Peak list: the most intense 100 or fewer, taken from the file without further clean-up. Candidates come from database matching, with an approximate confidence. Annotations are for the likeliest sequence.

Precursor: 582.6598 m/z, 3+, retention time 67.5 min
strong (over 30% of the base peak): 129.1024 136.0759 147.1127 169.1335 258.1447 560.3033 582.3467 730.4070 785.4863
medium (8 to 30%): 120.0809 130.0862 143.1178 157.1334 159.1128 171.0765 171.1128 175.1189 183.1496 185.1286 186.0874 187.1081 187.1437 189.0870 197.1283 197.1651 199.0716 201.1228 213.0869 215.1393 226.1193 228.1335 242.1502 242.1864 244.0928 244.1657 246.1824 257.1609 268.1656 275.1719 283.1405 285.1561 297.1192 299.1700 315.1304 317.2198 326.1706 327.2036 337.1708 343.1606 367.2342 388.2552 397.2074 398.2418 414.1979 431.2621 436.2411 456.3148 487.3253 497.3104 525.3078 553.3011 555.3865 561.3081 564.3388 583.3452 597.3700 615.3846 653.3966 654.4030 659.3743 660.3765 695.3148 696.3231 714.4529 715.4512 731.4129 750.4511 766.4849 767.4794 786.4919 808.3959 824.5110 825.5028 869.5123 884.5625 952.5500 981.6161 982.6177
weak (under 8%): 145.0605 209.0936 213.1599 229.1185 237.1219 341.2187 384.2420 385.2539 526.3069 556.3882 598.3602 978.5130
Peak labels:
| m/z | ion |
|---|---|
| 147.1127 | y(1)+ |
| 246.1824 | y(2)+ |
| 317.2198 | y(3)+ |
| 159.1128 | y(3)++ |
| 431.2621 | y(4)+ |
| 560.3033 | y(5)+ |
| 659.3743 | y(6)+ |
| 730.4070 | y(7)+ |
| 456.3148 | b(4)+ |
| 555.3865 | b(5)+ |
| 129.1024 | y(1)-H2O+ |
| 130.0862 | y(1)-NH3+ |
| 869.5123 | b(9)-H2O+ |
| 556.3882 | b(5)+ M+1 |
| 561.3081 | y(5)+ M+1 |
| 660.3765 | y(6)+ M+1 |
| 731.4129 | y(7)+ M+1 |
First choice: KTLLVTSGSEAVENAVK
Confidence: 0.99
Formula: C75H132N20O27
Calculated mass: 1744.9571 Da
Precursor mass error: +0.3 ppm
Matched intensity: 24%
Cleavages seen: 9 of 16
Measured neutral mass: 1744.958 Da

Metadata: Enzyme: trypsin. The mass spectrometer used was Q Exactive, with HCD as the fragmentation method.